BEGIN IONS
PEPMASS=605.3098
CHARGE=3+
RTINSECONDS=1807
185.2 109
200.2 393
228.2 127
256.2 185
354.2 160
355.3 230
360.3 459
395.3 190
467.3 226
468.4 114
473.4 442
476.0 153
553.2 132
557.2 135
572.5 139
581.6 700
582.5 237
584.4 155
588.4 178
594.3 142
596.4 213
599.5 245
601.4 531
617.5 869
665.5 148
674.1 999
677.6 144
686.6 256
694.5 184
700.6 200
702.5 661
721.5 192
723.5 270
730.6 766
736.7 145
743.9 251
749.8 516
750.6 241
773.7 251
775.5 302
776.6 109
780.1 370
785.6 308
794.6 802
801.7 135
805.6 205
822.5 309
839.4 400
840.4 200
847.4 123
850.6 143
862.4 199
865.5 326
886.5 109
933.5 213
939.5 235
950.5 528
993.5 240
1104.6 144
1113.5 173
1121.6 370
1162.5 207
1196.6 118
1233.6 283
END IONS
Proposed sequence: AAIVILAGNESH[+57.0215]ADYGR
Confidence: low
Other candidates: AAIVILAGNESHAD[+57.0215]YGR, very low
Neutral mass: 1812.908 Da
What each peak is (first sequence): a3 at 228.2 | b3 at 256.2 | b4 or b8++ at 355.3 | y3 at 395.3 | b6 or y5 at 581.6 | precursor-H2O+++ at 599.5 | y11++ or b12++ at 617.5 | y12++ at 674.1 | y13++ at 730.6 | y6 at 775.5 | y6 iso1 at 776.6 | y14++ at 780.1 | y7 at 862.4 | y10 at 1162.5 | y11 at 1233.6

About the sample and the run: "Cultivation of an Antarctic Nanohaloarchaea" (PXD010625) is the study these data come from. The sample: run type: fraction series; organism: Candidatus Nanohaloarchaeum antarcticus with Halorubrum lacusprofundi (enrichment co-culture); material: cells (whole cell protein extract); extract: SDS-PAGE gel slice, in-gel trypsin digest; fraction: gel slice below 52 kDa. Cleavage enzyme: trypsin. Recorded on Orbitrap Fusion Lumos. Fragment masses are of low resolution, good to about 0.5 m/z.